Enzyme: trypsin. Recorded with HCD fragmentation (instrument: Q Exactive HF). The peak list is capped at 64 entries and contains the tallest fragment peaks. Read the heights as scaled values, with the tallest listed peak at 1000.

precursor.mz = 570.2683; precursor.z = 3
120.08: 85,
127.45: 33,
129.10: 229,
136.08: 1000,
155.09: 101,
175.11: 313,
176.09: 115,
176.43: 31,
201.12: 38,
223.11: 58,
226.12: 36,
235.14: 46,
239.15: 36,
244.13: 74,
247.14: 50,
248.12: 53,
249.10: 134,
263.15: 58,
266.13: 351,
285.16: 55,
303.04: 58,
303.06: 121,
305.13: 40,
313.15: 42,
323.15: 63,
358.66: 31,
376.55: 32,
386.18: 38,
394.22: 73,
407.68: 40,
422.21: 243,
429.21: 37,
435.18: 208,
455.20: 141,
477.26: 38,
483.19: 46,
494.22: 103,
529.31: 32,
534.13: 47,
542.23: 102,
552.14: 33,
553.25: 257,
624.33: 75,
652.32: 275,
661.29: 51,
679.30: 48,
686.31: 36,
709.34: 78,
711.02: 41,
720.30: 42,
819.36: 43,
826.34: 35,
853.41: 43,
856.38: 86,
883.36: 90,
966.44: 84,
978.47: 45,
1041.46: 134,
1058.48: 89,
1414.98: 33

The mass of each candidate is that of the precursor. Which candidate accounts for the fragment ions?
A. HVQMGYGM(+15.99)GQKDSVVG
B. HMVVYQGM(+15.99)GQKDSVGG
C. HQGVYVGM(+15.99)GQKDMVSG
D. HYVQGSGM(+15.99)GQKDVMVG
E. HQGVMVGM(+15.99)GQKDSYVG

Choose E, HQGVMVGM(+15.99)GQKDSYVG.

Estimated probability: 0.99
Peaks accounted for: 136.08 [immonium Y]; 175.11 [y2+]; 244.13 [int KD]; 248.12 [b2-H2O+]; 249.10 [b2-NH3+]; 266.13 [b2+]; 285.16 [int QGV]; 305.13 [b3-H2O+]; 323.15 [b3+]; 394.22 [a4+]; 422.21 [b4+]; 429.21 [int GQKD]; 494.22 [int KDSY]; 553.25 [b5+]; 624.33 [a6+]; 652.32 [b6+]; 686.31 [b13++]; 709.34 [b7+]; 853.41 [y8+]; 856.38 [b8+]; 1041.46 [b10+]